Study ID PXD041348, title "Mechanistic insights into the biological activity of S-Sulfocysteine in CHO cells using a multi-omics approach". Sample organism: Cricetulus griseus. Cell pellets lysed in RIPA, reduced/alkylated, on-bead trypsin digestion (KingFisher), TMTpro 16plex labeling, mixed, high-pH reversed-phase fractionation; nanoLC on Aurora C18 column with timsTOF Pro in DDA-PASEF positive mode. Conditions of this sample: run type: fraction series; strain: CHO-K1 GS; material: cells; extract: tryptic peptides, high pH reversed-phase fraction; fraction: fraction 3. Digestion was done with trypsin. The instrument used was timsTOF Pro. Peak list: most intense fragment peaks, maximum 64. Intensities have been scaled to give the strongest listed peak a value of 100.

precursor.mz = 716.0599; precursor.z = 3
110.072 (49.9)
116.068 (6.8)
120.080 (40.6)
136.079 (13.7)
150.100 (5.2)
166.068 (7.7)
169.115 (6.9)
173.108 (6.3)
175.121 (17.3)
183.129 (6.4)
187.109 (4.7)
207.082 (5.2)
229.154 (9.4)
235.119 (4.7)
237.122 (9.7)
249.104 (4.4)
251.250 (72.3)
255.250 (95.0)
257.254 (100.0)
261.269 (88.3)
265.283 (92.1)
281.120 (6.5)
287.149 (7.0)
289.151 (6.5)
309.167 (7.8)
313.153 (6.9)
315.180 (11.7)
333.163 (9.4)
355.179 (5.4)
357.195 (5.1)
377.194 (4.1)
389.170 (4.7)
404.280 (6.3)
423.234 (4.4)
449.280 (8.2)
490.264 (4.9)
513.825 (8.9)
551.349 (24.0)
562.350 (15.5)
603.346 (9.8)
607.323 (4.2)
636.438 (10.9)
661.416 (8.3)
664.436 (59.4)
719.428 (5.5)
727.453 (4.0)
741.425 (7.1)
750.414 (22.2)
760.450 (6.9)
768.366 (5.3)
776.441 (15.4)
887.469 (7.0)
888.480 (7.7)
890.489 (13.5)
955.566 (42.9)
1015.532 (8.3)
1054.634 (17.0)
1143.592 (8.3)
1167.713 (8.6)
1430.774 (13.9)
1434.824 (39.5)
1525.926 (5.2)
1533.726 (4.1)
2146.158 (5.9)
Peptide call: (tmtpro)-GSLVDNIQQHFLLSDR
How sure: very strong, 99%
Modifications: a TMTpro tag on the N-terminus
Molecular formula: C88[13C]7H153N25[15N]2O29
Mass error: +3.5 ppm
Intensity explained: 22%
Neutral mass: 2145.158 Da
Explained peaks: immonium H (110.072); immonium F (120.080); y1 (175.121); y4-NH3^2+ (237.122); y4 (490.264); b3 (562.350); y5 (603.346); b4 (661.416); y6 (750.414); b5 (776.441); y7 (887.469); y7 13C (888.480); b6 (890.489); y8 (1015.532); y9 (1143.592); parent (2146.158)